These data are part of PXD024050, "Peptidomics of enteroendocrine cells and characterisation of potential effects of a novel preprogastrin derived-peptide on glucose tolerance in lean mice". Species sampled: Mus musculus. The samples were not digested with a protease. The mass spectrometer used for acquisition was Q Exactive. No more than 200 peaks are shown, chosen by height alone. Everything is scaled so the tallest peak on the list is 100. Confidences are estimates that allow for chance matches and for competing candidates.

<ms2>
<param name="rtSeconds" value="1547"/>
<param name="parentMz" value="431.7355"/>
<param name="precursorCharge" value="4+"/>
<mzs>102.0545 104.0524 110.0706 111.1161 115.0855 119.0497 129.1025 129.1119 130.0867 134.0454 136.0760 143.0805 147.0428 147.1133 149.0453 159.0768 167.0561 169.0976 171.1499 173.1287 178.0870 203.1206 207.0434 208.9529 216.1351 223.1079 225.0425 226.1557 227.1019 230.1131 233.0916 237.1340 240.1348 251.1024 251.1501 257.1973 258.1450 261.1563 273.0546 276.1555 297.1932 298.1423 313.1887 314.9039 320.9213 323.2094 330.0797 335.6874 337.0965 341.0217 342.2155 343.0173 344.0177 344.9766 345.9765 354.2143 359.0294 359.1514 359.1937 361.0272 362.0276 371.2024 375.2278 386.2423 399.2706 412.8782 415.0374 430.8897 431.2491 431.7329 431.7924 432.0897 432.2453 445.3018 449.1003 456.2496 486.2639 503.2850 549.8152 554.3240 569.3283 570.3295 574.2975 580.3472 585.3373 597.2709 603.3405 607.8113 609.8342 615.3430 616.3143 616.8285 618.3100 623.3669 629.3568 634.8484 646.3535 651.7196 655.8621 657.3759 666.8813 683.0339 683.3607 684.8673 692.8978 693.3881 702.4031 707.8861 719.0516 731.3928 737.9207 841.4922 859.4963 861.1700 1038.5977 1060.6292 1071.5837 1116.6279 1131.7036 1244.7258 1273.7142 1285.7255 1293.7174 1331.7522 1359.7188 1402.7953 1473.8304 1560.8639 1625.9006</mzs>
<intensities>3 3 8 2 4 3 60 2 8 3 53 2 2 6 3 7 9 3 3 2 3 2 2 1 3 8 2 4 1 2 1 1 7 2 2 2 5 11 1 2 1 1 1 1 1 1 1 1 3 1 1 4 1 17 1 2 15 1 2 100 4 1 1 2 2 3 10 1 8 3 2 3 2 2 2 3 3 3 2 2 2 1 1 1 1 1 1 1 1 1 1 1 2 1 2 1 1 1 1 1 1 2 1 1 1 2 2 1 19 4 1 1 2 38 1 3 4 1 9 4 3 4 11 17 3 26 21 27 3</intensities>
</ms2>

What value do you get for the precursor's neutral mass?
1722.913 Da = 4 × (m/z − 1.00728).

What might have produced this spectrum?
YSAASKEKKLDQVEK (confidence 0.99)

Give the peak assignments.
y1-H2O = 129.1025; imm(Y) = 136.0760; y14 = 1560.8639; y12 = 1402.7953; y13 = 1473.8304; y11 = 1331.7522; y1-NH3 = 130.0867; a2 = 223.1079; y1 = 147.1133; y2-H2O = 258.1450; y10 = 1244.7258; y6 = 731.3928; int. LDQV = 456.2496; imm(E) = 102.0545; y4-NH3 = 486.2639; y4 = 503.2850; b2 = 251.1024; y5 = 618.3100; y2 = 276.1555; y7 = 859.4963; int. KEK = 386.2423; y9-H2O^2+ = 549.8152; int. SAA = 230.1131; y12-NH3^2+ = 693.3881; y12-H2O^2+ = 692.8978; b2-H2O = 233.0916; y9 = 1116.6279; y3 = 375.2278; y11-H2O^2+ = 657.3759

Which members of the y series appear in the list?
y1, y2, y3, y4, y5, y6, y7, y9, y10, y11, y12, y13 and y14.

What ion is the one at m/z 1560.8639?
Ion y14 is the peak at m/z 1560.8639: the last 14 residues (SAASKEKKLDQVEK), charge 1+.

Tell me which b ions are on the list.
b2.

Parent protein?
ATP synthase peripheral stalk subunit OSCP, mitochondrial (Atp5po, Q9DB20), residues 46 to 60.